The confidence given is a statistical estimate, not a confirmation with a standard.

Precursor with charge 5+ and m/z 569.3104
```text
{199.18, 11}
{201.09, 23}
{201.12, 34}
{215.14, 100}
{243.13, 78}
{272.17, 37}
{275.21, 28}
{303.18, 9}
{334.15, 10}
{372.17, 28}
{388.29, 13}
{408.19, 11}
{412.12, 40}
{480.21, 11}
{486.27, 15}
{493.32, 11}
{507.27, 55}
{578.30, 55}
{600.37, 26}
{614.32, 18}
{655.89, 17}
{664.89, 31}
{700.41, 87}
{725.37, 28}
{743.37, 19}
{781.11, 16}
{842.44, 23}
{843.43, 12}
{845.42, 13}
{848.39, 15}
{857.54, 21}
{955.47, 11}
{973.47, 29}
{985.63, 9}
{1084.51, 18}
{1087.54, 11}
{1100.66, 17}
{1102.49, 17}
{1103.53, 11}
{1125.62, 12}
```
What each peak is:
y2	275.21
y3	388.29
y7	857.54
y8	985.63
y8++	493.32
y9	1100.66
y10++	600.37
y11++	664.89
y12++	700.41
b2	243.13
b3	372.17
b9	1087.54
y11-H2O++	655.89
a2	215.14
int AE	201.09
int VT	201.12
int TRLD	486.27
Candidate: LEEMVTRLDQEVAEVDKNIELLKK (fairly confident)
Intensity explained: 53%
Backbone bonds with an ion: 11 of 23
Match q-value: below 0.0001
Protein match: Tumor susceptibility gene 101 protein (Tsg101, Q61187)
Location: 271-294
Precursor neutral mass: 2841.516 Da

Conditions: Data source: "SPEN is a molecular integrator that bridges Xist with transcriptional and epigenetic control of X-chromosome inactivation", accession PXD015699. Taxon: Mus musculus. Recorded for this sample: material: nuclear extract; extract: GFP-trap immunoprecipitate. The protease used was trypsin. Acquisition details: instrument Q Exactive HF-X, fragmentation HCD.